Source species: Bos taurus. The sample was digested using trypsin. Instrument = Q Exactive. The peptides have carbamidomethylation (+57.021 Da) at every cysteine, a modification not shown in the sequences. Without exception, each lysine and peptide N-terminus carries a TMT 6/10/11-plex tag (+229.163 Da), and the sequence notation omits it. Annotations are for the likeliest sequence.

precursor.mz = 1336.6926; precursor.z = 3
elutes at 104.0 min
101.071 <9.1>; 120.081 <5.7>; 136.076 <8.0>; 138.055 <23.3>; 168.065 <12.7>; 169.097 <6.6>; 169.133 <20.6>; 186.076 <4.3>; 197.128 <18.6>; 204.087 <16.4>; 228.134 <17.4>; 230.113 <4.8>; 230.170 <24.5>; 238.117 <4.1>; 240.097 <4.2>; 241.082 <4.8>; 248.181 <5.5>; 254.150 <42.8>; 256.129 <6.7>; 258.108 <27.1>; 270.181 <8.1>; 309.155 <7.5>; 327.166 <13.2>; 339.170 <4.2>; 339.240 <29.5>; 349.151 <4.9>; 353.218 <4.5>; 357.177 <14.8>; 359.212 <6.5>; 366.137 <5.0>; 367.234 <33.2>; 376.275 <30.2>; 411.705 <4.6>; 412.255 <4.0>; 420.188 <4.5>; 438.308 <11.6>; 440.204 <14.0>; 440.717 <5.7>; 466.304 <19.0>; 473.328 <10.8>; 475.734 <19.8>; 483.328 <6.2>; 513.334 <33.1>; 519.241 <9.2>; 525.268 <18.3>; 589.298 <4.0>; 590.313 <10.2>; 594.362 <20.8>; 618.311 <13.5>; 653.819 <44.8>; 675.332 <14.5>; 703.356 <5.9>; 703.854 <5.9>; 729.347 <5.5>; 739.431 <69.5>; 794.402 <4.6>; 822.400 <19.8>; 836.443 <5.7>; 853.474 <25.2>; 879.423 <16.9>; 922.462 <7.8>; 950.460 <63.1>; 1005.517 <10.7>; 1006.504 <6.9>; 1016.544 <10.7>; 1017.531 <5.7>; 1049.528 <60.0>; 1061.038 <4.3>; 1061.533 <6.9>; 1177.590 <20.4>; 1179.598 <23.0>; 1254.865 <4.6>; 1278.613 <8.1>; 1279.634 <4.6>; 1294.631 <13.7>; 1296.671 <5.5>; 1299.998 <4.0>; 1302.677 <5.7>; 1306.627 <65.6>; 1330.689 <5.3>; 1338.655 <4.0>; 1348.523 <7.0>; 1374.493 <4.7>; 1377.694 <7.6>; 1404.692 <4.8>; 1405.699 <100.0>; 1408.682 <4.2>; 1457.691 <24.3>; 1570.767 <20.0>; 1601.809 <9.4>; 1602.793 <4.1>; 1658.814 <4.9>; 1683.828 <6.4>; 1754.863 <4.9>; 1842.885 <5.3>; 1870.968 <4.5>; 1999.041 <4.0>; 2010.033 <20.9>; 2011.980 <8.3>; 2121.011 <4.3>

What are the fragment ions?
y1 +K 376.275, y2 +H 513.334, y4 +PE 739.431, y5 +N 853.474, y6 +Y 1016.544, y7 +Y 1179.598, y8 +D 1294.631, y9 +Y 1457.691, y9^2+ 729.347, y10 +L 1570.767, y15 2010.033, y15^2+ 1005.517, b1 +E 359.212, b2 +C 519.241, b3 +V 618.311, b4 +G 675.332, b5 +F 822.400, b6 +G 879.423, b7 +A 950.460, b8 +V 1049.528, b9 +Q 1177.590, b10 +E 1306.627, b11 +V 1405.699, b13 +PV 1601.809, b17 1999.041, y5-17 836.443, y16-17^2+ 1061.038, a5 794.402, a7 922.462, a11 1377.694, precursor-18^3+ 1330.689, internal PA 169.097, internal VP-28 169.133, internal VP 197.128, internal VQ 228.134, internal ASA 230.113, internal PAS-18 238.117, internal QE-18 240.097, internal PVG 254.150, internal PAS 256.129, internal QE 258.108, internal VGL 270.181, internal PASA 327.166, internal VPVG 353.218, internal VQE 357.177, internal PVGL 367.234, internal PVGLV 466.304, internal PVGLVQ 594.362, immonium Q 101.071, immonium F 120.081, immonium Y 136.076, tag ion 230.170, y16-17^2+ 13C 1061.533

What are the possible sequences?
#1 ECVGFGAVQEVPVGLVQPASAILYDYYNPEHK [near certain]

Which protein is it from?
Complement C4 (C4, P01030), residues 1531 to 1562 (shared; other genes: 1).

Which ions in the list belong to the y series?
y1, y2, y4, y5, y6, y7, y8, y9, y10 and y15.